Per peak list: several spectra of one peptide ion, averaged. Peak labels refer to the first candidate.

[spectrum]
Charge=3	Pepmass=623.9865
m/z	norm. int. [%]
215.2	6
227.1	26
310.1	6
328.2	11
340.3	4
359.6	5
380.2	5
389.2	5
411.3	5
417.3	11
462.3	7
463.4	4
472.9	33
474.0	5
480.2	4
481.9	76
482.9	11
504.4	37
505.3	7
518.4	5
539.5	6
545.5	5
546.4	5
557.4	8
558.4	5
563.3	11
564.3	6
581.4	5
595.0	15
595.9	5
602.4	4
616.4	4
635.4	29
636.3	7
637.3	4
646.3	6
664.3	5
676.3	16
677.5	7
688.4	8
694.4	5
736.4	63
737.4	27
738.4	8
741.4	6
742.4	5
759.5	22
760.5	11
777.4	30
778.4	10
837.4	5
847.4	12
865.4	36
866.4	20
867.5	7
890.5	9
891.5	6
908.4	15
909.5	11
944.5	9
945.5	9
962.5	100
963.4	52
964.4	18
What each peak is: y3 417.3, y4 504.4, y5 635.4, y6 736.4, y7 865.4, y8 962.5, y8^2 481.9, b4 462.3, b5 563.3, b6 676.3, b7 777.4, b7^2 389.2, b8 908.4, y7-H2O 847.4, y8-H2O 944.5, y8-NH3 945.5, y8-H2O^2 472.9, b7-H2O 759.5, b8-H2O 890.5, y4 isotope 505.3, y5 isotope 636.3, b6 isotope 677.5, y6 isotope 737.4, b7 isotope 778.4, y7 isotope 866.4, b8-H2O isotope 891.5, b8 isotope 909.5, y8 isotope 963.4
Likeliest peptide: GYKLTLTMPETMSIER
Certainty: 99%
Formula: C81H136N20O26S2
Theoretical neutral mass: 1868.9376 Da
Share of listed intensity explained: 73%
Order not fixed by the main ion series: G1-L4, I14-R16

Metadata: Biological source: Escherichia coli. The fragments were produced by HCD. Expect fragment mass errors of up to 0.5 m/z.